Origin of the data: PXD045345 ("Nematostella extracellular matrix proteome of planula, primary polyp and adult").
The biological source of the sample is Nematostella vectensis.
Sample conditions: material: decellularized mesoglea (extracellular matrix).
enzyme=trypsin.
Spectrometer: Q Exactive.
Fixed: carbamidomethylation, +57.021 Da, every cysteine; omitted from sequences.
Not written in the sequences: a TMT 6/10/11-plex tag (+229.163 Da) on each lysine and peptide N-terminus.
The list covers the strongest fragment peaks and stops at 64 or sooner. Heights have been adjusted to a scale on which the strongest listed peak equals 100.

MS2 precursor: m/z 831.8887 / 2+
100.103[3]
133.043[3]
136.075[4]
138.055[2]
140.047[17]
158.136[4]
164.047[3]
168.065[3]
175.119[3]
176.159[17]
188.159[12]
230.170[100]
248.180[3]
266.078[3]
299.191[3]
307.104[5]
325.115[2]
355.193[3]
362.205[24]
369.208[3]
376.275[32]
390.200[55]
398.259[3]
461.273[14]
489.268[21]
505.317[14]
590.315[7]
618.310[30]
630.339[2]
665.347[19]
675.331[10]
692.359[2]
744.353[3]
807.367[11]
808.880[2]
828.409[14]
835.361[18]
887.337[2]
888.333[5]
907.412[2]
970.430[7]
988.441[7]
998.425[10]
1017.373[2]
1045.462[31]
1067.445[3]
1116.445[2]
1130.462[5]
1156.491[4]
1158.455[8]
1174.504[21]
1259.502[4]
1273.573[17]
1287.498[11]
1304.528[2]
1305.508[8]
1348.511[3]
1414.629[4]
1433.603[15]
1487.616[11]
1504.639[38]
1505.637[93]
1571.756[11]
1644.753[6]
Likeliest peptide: CVEGCYCEK
Reliability: very high
Modifications: only the fixed ones | Precursor mass error: +0.7 ppm | Observed mass: 1661.763 Da
Fragment matches: y1 = 376.275; y2 = 505.317; y3 = 665.347; y4 = 828.409; y5 = 988.441; y6 = 1045.462; y7 = 1174.504; y8 = 1273.573; b1 = 390.200; b2 = 489.268; b3 = 618.310; b4 = 675.331; b5 = 835.361; b6 = 998.425; b7 = 1158.455; b8 = 1287.498; y5-H2O = 970.430; y7-H2O = 1156.491; a1 = 362.205; a2 = 461.273; a3 = 590.315; a5 = 807.367; a7 = 1130.462; a8 = 1259.502; imm(C(cam)) = 133.043; imm(Y) = 136.075; cleaved tag = 230.170